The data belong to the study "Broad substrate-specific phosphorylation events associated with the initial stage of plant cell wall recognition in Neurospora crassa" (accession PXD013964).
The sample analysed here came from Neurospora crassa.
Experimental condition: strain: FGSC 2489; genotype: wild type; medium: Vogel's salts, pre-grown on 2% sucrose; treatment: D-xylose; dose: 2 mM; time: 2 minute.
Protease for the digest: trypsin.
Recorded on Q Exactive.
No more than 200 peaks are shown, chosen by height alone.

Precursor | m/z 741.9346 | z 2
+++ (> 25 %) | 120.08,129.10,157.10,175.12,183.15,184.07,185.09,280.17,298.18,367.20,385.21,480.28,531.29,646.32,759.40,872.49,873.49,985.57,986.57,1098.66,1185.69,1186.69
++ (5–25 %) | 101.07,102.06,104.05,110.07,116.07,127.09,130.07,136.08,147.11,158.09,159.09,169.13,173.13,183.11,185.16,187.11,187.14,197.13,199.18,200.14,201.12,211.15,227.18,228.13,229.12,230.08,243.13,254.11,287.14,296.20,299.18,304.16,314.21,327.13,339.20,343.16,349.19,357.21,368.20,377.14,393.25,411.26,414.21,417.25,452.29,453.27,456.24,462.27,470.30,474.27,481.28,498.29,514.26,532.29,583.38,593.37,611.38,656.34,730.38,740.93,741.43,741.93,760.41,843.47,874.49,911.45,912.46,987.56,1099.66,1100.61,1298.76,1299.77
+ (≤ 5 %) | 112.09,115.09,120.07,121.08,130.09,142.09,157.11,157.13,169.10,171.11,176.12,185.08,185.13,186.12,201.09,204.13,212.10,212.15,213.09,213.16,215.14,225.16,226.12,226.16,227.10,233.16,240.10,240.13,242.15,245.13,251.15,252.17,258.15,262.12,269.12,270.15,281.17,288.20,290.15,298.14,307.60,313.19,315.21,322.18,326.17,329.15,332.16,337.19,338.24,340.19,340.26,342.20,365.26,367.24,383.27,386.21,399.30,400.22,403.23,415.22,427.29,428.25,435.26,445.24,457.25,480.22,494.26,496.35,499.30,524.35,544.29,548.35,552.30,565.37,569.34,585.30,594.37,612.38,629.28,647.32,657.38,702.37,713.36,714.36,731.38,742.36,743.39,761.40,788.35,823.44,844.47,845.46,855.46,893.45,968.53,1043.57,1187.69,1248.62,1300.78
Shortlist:
1. SPLSLLIIDNIER (confidence 90%)
Mass error: +6.3 ppm
Share of listed intensity explained: 71%
Backbone bonds with an ion: 11 of 12
Protein match: Vesicular-fusion protein SEC18 (NCU03387, Q1K5G2)
Peak identities:
ion	m/z
y8	985.57
y7	872.49
y4	531.29
y1	175.12
y6	759.40
y10	1185.69
b4-H2O	367.20
b2	185.09
b3	298.18
b3-H2O	280.17
a2	157.10
y8 13C	986.57
y9	1098.66
int(PL-CO)	183.15
y7 13C	873.49
y5	646.32
b5-H2O	480.28
y10 13C	1186.69
b4	385.21
int(PL)	211.15
y9 13C	1099.66
int(LS)	201.12
y6 13C	760.41
b5	498.29
a5	470.30
y4 13C	532.29
int(LL-CO)	199.18
int(LL)	227.18
int(LSL)	314.21
y11	1298.76
int(LS-CO)	173.13
b6	611.38
int(LSL-H2O)	296.20
b6-H2O	593.37
int(IDN)	343.16
y11 13C	1299.77
int(PLSL)	411.26
y4-NH3	514.26
b4-H2O 13C	368.20
y2	304.16
prec++	741.93
y3	417.25
y1-NH3	158.09
b3 13C	299.18
int(LS-H2O)	183.11
a4	357.21
int(NI-CO)	200.14
a6	583.38
y7 13C2	874.49
int(NI)	228.13
int(IE)	243.13
y2-NH3	287.14
imm E	102.06
int(DN)	230.08
int(ID)	229.12
y10 13C2	1187.69
y5 13C	647.32
int(PLSLL)	524.35
int(LSLL)	427.29
b6 13C	612.38
b3-H2O 13C	281.17
y1 13C	176.12
y3-NH3	400.22
y5-NH3	629.28
b4 13C	386.21
y1-H2O	157.11
b6-H2O 13C	594.37
imm R-NH3	112.09
int(PL) 13C	212.15
b5 13C	499.30
y7-NH3	855.46
int(IE-CO)	215.14
int(LSL) 13C	315.21
int(IID)	342.20
int(LLI)	340.26